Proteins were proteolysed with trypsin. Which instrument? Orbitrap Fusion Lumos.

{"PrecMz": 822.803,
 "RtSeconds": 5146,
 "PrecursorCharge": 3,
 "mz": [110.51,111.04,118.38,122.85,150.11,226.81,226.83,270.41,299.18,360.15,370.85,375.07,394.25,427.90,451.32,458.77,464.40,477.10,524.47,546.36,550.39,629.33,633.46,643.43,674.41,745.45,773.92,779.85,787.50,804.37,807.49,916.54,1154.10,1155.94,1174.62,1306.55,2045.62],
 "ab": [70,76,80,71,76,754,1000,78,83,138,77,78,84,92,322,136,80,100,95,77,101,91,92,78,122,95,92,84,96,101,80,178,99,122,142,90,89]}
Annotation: 451.32 y1, 546.36 b2, 550.39 y2, 674.41 b3, 787.50 b4, 807.49 y4, 916.54 b5, 1174.62 b7
Proposed sequence: (+304.21)-LQQIEEETGLTIEQVK(+304.21)
Match probability: 99%
Close rivals: none
Mods: a TMTpro tag on the N-terminus and a TMTpro tag on K16
Elemental formula: C96[13C]14H186N22[15N]4O36
Theoretical neutral mass: 2465.3874 Da
Intensity explained: 21%
Bonds covered: 8 of 15
Observed mass: 2465.387 Da
Residues whose order the peaks leave open: L1-Q2, T8-I12, E13-Q14